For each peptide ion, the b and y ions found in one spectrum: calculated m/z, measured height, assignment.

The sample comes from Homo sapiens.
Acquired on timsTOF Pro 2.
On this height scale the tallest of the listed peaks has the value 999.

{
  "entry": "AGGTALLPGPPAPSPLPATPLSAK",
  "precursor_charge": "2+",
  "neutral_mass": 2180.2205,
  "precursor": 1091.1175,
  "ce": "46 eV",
  "peaks": [[358.172, 879, "b5"], [471.256, 688, "b6"], [515.319, 401, "y5"], [584.340, 999, "b7"], [681.393, 939, "b8"], [738.414, 832, "b9"], [784.456, 526, "y8"], [932.520, 323, "b11"], [994.593, 497, "y10"], [1003.557, 748, "b12"], [1178.678, 275, "y12"], [1443.821, 796, "y15"]]
}

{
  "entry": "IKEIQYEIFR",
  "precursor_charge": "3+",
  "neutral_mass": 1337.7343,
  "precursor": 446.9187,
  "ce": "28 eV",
  "peaks": [[322.187, 316, "y2"], [371.229, 509, "b3"], [388.221, 742, "b6^2+"], [435.271, 532, "y3"], [564.314, 564, "y4"], [612.372, 596, "b5"], [613.332, 999, "y9^2+"], [727.377, 348, "y5"], [855.436, 463, "y6"]]
}

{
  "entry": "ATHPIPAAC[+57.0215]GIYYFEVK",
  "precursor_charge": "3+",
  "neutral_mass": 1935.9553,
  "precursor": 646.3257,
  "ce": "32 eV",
  "peaks": [[375.224, 495, "y3"], [380.211, 702, "b8^2+"], [407.204, 433, "b4"], [424.713, 603, "y6^2+"], [488.737, 461, "b10^2+"], [520.288, 628, "b5"], [522.292, 693, "y4"], [545.279, 854, "b11^2+"], [589.781, 421, "y9^2+"], [617.341, 482, "b6"], [685.356, 285, "y5"], [688.378, 612, "b7"], [759.415, 999, "b8"], [814.413, 325, "y14^2+"], [848.419, 798, "y6"], [919.445, 328, "b9"], [961.503, 436, "y7"], [976.467, 551, "b10"], [1018.524, 350, "y8"], [1089.551, 312, "b11"], [1178.555, 170, "y9"], [1249.592, 288, "y10"], [1252.614, 229, "b12"]]
}

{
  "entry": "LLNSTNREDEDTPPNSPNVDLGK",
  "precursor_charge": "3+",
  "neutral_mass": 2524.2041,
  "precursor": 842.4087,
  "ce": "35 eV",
  "peaks": [[341.218, 984, "b3"], [569.299, 680, "y11^2+"], [742.409, 999, "y7"], [1040.537, 436, "y10"], [1043.512, 421, "b9"], [1137.590, 612, "y11"], [1287.581, 230, "b11"]]
}

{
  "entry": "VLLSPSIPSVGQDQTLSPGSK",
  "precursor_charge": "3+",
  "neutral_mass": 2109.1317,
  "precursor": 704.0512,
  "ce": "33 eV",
  "peaks": [[388.219, 534, "y4"], [413.276, 364, "b4"], [475.251, 501, "y5"], [510.329, 512, "b5"], [588.335, 768, "y6"], [597.361, 404, "b6"], [608.812, 516, "y12^2+"], [652.328, 725, "y13^2+"], [689.383, 400, "y7"], [700.854, 548, "y14^2+"], [710.445, 999, "b7"], [757.396, 541, "y15^2+"], [817.441, 592, "y8"], [849.439, 43, "y17^2+"], [932.468, 418, "y9"], [949.497, 458, "y19^2+"], [993.598, 447, "b10"], [1050.619, 234, "b11"], [1060.527, 274, "y10"], [1178.678, 447, "b12"], [1303.649, 422, "y13"]]
}

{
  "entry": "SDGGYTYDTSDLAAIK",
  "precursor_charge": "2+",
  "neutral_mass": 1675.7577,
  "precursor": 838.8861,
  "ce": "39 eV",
  "peaks": [[260.088, 330, "b3"], [260.197, 394, "y2"], [317.109, 913, "b4"], [331.234, 739, "y3"], [402.271, 720, "y4"], [480.173, 999, "b5"], [515.355, 573, "y5"], [581.220, 400, "b6"], [630.382, 407, "y6"], [717.414, 275, "y7"], [744.284, 304, "b7"], [818.462, 282, "y8"], [859.310, 407, "b8"], [933.489, 711, "y9"], [960.358, 352, "b9"], [1047.390, 304, "b10"], [1096.552, 682, "y10"], [1197.600, 413, "y11"], [1346.538, 115, "b13"], [1360.663, 343, "y12"], [1417.685, 272, "y13"]]
}

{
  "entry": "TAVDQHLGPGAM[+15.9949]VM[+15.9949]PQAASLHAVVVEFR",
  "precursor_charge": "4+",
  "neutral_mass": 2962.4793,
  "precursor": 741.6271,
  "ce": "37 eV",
  "peaks": [[322.187, 643, "y2"], [387.187, 903, "b4"], [451.230, 819, "y3"], [515.246, 680, "b5"], [524.265, 978, "b11^2+"], [550.298, 808, "y4"], [597.782, 489, "b12^2+"], [647.316, 802, "b13^2+"], [649.367, 627, "y5"], [649.864, 882, "y12^2+"], [652.305, 675, "b6"], [720.834, 951, "b14^2+"], [748.435, 420, "y6"], [762.420, 962, "y14^2+"], [765.389, 330, "b7"], [819.472, 590, "y7"], [822.410, 611, "b8"], [835.938, 547, "y15^2+"], [885.472, 574, "y16^2+"], [956.531, 648, "y8"], [976.485, 351, "b10"], [1047.522, 287, "b11"], [1100.056, 999, "y21^2+"], [1298.722, 611, "y12"], [1440.661, 298, "b14"]]
}

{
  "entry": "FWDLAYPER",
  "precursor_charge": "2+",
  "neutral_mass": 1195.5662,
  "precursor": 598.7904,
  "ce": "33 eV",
  "peaks": [[334.155, 836, "b2"], [401.214, 59, "y3"], [449.182, 910, "b3"], [562.266, 317, "b4"], [564.278, 831, "y4"], [635.315, 999, "y5"], [748.399, 509, "y6"], [863.426, 400, "y7"]]
}

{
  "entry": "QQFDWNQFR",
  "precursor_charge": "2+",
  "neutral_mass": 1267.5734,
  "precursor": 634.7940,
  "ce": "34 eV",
  "peaks": [[322.187, 874, "y2"], [450.246, 500, "y3"], [564.289, 892, "y4"], [750.368, 767, "y5"], [865.395, 999, "y6"], [1012.464, 990, "y7"]]
}

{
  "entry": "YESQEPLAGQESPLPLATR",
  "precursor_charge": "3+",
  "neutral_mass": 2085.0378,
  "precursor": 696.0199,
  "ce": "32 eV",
  "peaks": [[293.113, 362, "b2"], [347.204, 29, "y3"], [384.242, 701, "y7^2+"], [427.758, 350, "y8^2+"], [460.288, 185, "y4"], [492.280, 282, "y9^2+"], [508.204, 164, "b4"], [556.309, 384, "y10^2+"], [557.341, 999, "y5"], [584.820, 350, "y11^2+"], [620.338, 430, "y12^2+"], [637.246, 498, "b5"], [670.425, 465, "y6"], [725.407, 298, "y14^2+"], [734.299, 222, "b6"], [767.477, 695, "y7"], [789.928, 206, "y15^2+"], [847.383, 395, "b7"], [854.509, 393, "y8"], [918.420, 432, "b8"], [975.442, 189, "b9"], [983.552, 130, "y9"], [1103.500, 136, "b10"], [1168.632, 191, "y11"], [1232.543, 164, "b11"]]
}

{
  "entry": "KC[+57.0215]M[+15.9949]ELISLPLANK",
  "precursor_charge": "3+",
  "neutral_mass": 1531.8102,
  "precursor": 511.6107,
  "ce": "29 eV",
  "peaks": [[332.193, 230, "y3"], [396.193, 430, "b6^2+"], [428.269, 54, "y8^2+"], [445.277, 289, "y4"], [542.330, 999, "y5"], [565.211, 475, "b4"], [655.414, 294, "y6"], [678.295, 292, "b5"], [742.446, 477, "y7"], [791.379, 262, "b6"], [855.530, 156, "y8"], [878.411, 297, "b7"], [991.495, 292, "b8"]]
}

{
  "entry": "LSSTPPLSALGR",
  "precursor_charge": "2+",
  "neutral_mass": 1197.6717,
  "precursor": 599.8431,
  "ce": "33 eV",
  "peaks": [[503.294, 308, "y5"], [583.309, 268, "b6"], [616.378, 109, "y6"], [713.430, 270, "y7"], [810.483, 999, "y8"], [911.531, 353, "y9"], [998.563, 178, "y10"], [1085.595, 264, "y11"]]
}

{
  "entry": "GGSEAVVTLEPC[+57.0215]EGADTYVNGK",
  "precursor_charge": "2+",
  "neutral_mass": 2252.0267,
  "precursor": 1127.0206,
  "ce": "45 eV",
  "peaks": [[681.357, 660, "y6"], [701.346, 248, "b8"], [814.430, 421, "b9"], [867.421, 334, "y8"], [924.442, 378, "y9"], [943.473, 521, "b10"], [1310.568, 999, "y12"], [1439.611, 404, "y13"]]
}

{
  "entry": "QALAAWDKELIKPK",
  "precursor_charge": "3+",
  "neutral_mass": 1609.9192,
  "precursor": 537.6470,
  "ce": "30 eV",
  "peaks": [[244.166, 474, "y2"], [313.187, 359, "b3"], [372.261, 594, "y3"], [485.345, 275, "y4"], [578.840, 465, "y9^2+"], [598.429, 242, "y5"], [614.358, 999, "y10^2+"], [649.877, 490, "y11^2+"], [706.419, 455, "y12^2+"], [727.471, 229, "y6"], [855.566, 476, "y7"], [884.462, 215, "b8"], [970.593, 259, "y8"], [1156.672, 261, "y9"]]
}